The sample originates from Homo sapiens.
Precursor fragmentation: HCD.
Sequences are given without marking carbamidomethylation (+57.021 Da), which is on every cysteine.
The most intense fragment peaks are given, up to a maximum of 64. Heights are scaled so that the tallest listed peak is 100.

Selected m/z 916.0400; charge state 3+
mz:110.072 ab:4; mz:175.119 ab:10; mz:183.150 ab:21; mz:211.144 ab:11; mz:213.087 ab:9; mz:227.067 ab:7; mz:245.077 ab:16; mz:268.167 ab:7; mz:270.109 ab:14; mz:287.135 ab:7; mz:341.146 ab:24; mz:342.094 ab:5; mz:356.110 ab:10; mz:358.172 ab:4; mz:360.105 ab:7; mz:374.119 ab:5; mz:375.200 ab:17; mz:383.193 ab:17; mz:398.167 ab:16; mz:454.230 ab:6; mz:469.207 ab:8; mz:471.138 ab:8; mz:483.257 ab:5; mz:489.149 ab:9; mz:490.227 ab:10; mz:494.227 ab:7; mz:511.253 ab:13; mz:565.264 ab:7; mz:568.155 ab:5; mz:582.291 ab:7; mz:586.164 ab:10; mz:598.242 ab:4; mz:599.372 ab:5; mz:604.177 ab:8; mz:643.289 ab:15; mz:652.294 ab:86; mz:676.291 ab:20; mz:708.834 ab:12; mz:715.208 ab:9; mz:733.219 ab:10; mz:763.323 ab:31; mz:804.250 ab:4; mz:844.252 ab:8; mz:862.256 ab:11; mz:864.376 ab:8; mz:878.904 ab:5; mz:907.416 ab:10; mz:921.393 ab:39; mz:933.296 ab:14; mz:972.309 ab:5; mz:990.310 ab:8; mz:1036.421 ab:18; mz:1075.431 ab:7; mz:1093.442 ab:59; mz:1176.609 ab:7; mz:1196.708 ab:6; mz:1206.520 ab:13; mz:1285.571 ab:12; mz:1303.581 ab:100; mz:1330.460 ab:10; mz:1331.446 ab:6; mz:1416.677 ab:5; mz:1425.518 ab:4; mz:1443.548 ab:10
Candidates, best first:
1. EDEDDEEAGPDQLPLGDGTSGEDAER | almost certain
Chemical formula: C108H164N30O54 | Monoisotopic mass: 2745.1009 Da | Precursor error: -1.0 ppm | Intensity explained: 89% | Cleavages seen: 20 of 25 | Protein: Sorting nexin-21 (SNX21, Q969T3) | Residues: 73-98 | Taxon: Homo sapiens | Precursor neutral mass: 2745.098 Da
Labelled peaks: 1303.581: y(13)+, 652.294: y(13)++, 1093.442: y(11)+, 921.393: y(9)+, 763.323: y(7)+, 341.146: internal PDQ, 183.150: internal LP-CO, 676.291: y(6)+, 1036.421: y(10)+, 375.200: y(3)+, 383.193: internal PLGD, 398.167: internal GPDQ, 245.077: b(2)+, 643.289: y(13)-H2O++, 933.296: b(8)+, 270.109: internal GPD, 1206.520: y(12)+, 1285.571: y(13)-H2O+, 708.834: y(14)++, 211.144: internal LP, 862.256: b(7)+, 490.227: y(4)+, 175.119: y(1)+, 356.110: b(3)-H2O+, 733.219: b(6)+, 1330.460: b(12)+, 586.164: b(5)-H2O+, 1443.548: b(13)+, 907.416: y(18)++, 715.208: b(6)-H2O+, 213.087: internal PD, 489.149: b(4)+, 844.252: b(7)-H2O+, 604.177: b(5)+, 864.376: y(8)+, 471.138: b(4)-H2O+, 990.310: b(9)+, 268.167: internal PLG, 1075.431: y(11)-H2O+, 360.105: internal DED, 227.067: b(2)-H2O+, 287.135: y(2)-NH3+, 454.230: internal PDQL, 878.904: y(17)++, 374.119: b(3)+, 1416.677: y(14)+, 972.309: b(9)-H2O+, 342.094: internal DED-H2O, 358.172: y(3)-NH3+